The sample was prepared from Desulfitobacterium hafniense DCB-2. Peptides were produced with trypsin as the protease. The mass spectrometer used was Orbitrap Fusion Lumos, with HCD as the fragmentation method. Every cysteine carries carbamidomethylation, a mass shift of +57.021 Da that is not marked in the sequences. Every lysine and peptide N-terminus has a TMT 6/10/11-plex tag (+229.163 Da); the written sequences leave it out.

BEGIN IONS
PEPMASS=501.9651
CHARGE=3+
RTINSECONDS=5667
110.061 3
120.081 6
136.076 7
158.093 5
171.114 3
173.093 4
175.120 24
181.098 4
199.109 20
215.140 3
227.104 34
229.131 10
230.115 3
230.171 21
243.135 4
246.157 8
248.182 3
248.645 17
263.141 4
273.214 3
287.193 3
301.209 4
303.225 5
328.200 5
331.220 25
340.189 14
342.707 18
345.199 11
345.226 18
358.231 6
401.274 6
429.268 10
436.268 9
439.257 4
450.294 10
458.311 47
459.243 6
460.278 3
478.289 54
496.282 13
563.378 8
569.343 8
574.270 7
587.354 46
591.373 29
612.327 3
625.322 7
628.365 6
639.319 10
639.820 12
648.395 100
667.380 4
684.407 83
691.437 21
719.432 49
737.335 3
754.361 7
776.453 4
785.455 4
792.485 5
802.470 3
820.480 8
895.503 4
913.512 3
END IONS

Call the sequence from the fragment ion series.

From precursor m/z 501.9651 and charge 3+, the neutral mass comes to 1502.873 Da.

y ladder as read from the C-terminus, with water plus a proton (19.018) as the base:
y1 175.120: +156.102 = R
y2 246.157: +71.037 = A
y3 345.226: +99.069 = V
y4 458.311: +113.085 = L/I
y5 587.354: +129.043 = E
y6 684.407: +97.053 = P
y7 785.455: +101.048 = T
y ion 913.512: +128.057 = maybe Q, or A + G; order not shown
From the last y ion up to MH+: 590.37 = an unread stretch

The b series is read from the N-terminus and starts from a proton (1.007):
b1 331.220: +330.213 = T with the terminal +229.16
b2 478.289: +147.069 = F
b3 591.373: +113.084 = L/I
b4 648.395: +57.022 = G
b5 719.432: +71.037 = A
b6 820.480: +101.048 = T

We match the spectrum to TFLGATPEIVAR, calculated mass 1502.866 Da. Note that the steps do not separate L from I.

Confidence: 99%
Fragment matches: y1 at 175.120, y2 at 246.157, y3 at 345.226, y4 at 458.311, y5 at 587.354, y6 at 684.407, y6²⁺ at 342.707, y7 at 785.455, y9 at 913.512, b1 at 331.220, b2 at 478.289, b3 at 591.373, b4 at 648.395, b5 at 719.432, b6 at 820.480, y1-NH3 at 158.093, y2-NH3 at 229.131, y3-NH3 at 328.200, y5-H2O at 569.343, y6-NH3 at 667.380, y9-H2O at 895.503, b2-H2O at 460.278, b6-H2O at 802.470, a1 at 303.225, a2 at 450.294, a3 at 563.378, a5 at 691.437, a6 at 792.485, internal-LG at 171.114, internal-AT at 173.093, internal-TP-H2O at 181.098, internal-TP at 199.109, internal-EI-CO at 215.140, internal-PE at 227.104, internal-GAT at 230.115, internal-EI at 243.135, internal-PEI at 340.189, internal-PEIV at 439.257, immonium F at 120.081, intact tag at 230.171